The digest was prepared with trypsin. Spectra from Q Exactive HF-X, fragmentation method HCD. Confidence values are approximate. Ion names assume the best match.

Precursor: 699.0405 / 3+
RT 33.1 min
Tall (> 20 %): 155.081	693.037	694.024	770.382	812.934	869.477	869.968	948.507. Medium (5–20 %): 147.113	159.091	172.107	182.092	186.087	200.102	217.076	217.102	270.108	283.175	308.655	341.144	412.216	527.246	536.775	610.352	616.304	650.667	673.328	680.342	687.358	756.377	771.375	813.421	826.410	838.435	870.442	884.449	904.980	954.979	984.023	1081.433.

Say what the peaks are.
{"147.113": "y1 +K", "838.435": "y7", "536.775": "y9++ +PH", "756.377": "y13++", "812.934": "y14++ +I", "869.477": "y15++ +L", "904.980": "y16++ +A", "948.507": "y17++ +S", "984.023": "y18++ +A", "200.102": "b2 +QA", "182.092": "b2-H2O", "270.108": "b3-NH3", "341.144": "b4-NH3", "172.107": "a2", "693.037": "prec-H2O+++"}

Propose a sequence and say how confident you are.
QASALIDRPAPHFERTASK, probability 99%

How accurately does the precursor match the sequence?
Expected m/z 699.0396; deviation +1.3 ppm.

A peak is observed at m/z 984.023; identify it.
The ion at m/z 984.023 is y18++, corresponding to the last 18 residues (ASALIDRPAPHFERTASK), charge 2+.